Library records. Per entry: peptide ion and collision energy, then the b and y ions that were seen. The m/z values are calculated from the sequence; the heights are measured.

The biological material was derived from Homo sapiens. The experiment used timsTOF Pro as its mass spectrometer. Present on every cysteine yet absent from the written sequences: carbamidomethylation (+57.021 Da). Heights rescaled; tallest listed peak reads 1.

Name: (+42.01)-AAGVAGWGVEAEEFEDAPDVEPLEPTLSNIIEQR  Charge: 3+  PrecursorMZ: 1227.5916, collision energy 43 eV
242.114;0.71 [b3]
303.178;0.58 [y2]
341.182;0.61 [b4]
412.219;0.99 [b5]
432.220;0.08 [y3]
469.241;0.73 [b6]
545.304;0.56 [y4]
585.828;0.58 [y10^2+]
650.349;1.00 [y11^2+]
655.320;0.54 [b7]
712.341;0.37 [b8]
755.417;0.52 [y13^2+]
772.431;0.34 [y6]
811.410;0.32 [b9]
819.938;0.84 [y14^2+]
859.463;0.29 [y7]
940.452;0.44 [b10]
972.547;0.38 [y8]
975.513;0.48 [y17^2+]
1073.595;0.21 [y9]
1170.648;0.35 [y10]
1269.575;0.43 [b13]
1371.161;0.54 [y24^2+]
1435.682;0.39 [y25^2+]
1509.827;0.25 [y13]
1513.728;0.38 [y27^2+]
1635.278;0.37 [y29^2+]

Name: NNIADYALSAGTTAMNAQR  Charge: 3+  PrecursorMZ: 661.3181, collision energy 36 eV
229.093;1.00 [b2]
342.177;0.54 [b3]
374.215;0.43 [y3]
413.214;0.65 [b4]
488.258;0.77 [y4]
528.241;0.69 [b5]
619.298;0.52 [y5]
690.335;0.53 [y6]
691.305;0.48 [b6]
762.342;0.76 [b7]
791.383;0.89 [y7]
892.431;0.80 [y8]
949.452;0.49 [y9]
1020.489;0.18 [y10]

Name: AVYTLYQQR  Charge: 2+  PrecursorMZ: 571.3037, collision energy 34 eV
594.299;1.00 [y4]
707.383;0.72 [y5]
808.431;0.65 [y6]
971.495;0.42 [y7]
1070.563;0.17 [y8]

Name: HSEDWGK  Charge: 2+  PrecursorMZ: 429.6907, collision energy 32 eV
354.141;0.86 [b3]
390.214;0.83 [y3]
469.168;1.00 [b4]
634.283;0.81 [y5]
721.315;0.57 [y6]

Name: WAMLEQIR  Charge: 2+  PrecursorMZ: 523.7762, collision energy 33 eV
258.124;0.59 [b2]
389.164;0.19 [b3]
416.262;0.41 [y3]
545.304;0.56 [y4]
658.388;1.00 [y5]
789.429;0.77 [y6]
860.466;0.61 [y7]
872.433;0.22 [b7]

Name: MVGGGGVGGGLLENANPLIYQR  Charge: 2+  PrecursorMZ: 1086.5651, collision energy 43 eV
466.241;0.57 [y3]
558.270;0.21 [b7]
789.462;0.63 [y6]
842.419;0.34 [b11]
1088.585;1.00 [y9]
1383.669;0.61 [b16]

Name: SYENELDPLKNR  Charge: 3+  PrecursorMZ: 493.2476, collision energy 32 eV
314.200;0.55 [y5^2+]
371.714;1.00 [y6^2+]
380.145;0.28 [b3]
417.257;0.50 [y3]
428.256;0.55 [y7^2+]
492.777;0.50 [y8^2+]
530.341;0.43 [y4]
627.394;0.90 [y5]
742.421;0.48 [y6]
855.505;0.09 [y7]
984.547;0.37 [y8]

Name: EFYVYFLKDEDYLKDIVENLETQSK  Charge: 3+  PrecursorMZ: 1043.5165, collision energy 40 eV
277.118;0.38 [b2]
702.313;0.65 [b5]
819.421;0.45 [y7]
840.446;0.74 [y14^2+]
948.463;0.49 [y8]
962.466;1.00 [b7]
1047.532;0.29 [y9]
1084.042;0.90 [y18^2+]
1295.650;0.38 [y21^2+]
1345.184;0.38 [y22^2+]

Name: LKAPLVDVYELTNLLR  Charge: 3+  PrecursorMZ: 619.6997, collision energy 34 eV
515.330;0.42 [y4]
616.378;0.66 [y5]
729.462;0.77 [y6]
737.456;0.25 [b7]
858.504;1.00 [y7]
1021.568;0.59 [y8]
1128.630;0.36 [b10]